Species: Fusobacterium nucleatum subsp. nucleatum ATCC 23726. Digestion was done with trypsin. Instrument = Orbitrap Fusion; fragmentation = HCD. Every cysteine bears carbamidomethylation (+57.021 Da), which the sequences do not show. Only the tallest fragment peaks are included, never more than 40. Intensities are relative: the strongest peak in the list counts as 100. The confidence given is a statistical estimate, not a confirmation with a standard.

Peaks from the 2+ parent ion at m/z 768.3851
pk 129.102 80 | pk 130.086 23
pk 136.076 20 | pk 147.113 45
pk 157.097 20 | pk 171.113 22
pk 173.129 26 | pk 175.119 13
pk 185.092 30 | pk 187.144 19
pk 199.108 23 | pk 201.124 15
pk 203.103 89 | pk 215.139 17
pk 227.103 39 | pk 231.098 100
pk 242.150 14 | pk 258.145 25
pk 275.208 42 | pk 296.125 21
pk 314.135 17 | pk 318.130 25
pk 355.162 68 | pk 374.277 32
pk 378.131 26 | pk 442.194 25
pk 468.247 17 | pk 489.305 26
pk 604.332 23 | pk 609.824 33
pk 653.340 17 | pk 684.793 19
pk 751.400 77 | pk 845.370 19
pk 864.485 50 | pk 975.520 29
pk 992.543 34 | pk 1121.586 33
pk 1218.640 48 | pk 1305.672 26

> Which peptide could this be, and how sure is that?
TESPEQIFDDVKK (almost certain)

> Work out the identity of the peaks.
y1-18 129.102
y1-17 130.086
y1 147.113
internal-SP-28 157.097
internal-SP 185.092
internal-PE-28 199.108
a2 203.103
internal-PE 227.103
b2 231.098
internal-QI 242.150
y2 275.208
internal-ESP-18 296.125
internal-ESP 314.135
b3 318.130
internal-PEQ 355.162
y3 374.277
internal-FDD 378.131
internal-SPEQ 442.194
internal-PEQI 468.247
y4 489.305
y5 604.332
y10(2+) 609.824
y11(2+) 653.340
y6 751.400
y7 864.485
y8-17 975.520
y8 992.543
y9 1121.586
y10 1218.640
y11 1305.672

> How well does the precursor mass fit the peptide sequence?
Against the calculated m/z of 768.3830, the error is +2.7 ppm.

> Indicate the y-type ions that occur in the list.
y1, y2, y3, y4, y5, y6, y7, y8, y9, y10 and y11.

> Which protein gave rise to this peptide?
UDP-N-acetylmuramoyl-L-alanyl-D-glutamate--2,6-diaminopimelate ligase (murE, Q8R635), residues 402 to 414.